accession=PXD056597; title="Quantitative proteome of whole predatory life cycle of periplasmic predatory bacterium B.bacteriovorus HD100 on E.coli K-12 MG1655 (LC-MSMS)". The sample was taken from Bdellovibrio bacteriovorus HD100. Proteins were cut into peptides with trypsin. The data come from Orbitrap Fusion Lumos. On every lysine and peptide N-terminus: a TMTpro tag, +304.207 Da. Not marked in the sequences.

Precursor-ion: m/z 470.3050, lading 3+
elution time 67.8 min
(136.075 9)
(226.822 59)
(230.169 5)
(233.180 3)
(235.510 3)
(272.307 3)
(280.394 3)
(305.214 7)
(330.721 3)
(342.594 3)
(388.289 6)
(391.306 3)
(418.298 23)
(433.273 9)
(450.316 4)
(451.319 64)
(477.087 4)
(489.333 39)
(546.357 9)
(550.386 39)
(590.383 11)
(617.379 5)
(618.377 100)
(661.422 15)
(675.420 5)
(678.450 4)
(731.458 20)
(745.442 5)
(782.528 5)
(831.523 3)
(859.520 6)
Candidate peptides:
#1 LAELQVK (confidence 98%)
PTMs: only the fixed ones
Monoisotopic mass: 1407.8946 Da
Mass error: -1.0 ppm
Intensity explained: 69%
Bonds covered: 6 of 6
Organism: Bdellovibrio bacteriovorus
Order not shown by the fragments: none
Annotated peaks:
451.319: y1
550.386: y2
678.450: y3
418.298: b1
489.333: b2
618.377: b3
731.458: b4
859.520: b5
661.422: y3-NH3
590.383: a3
831.523: a5
305.214: tag ion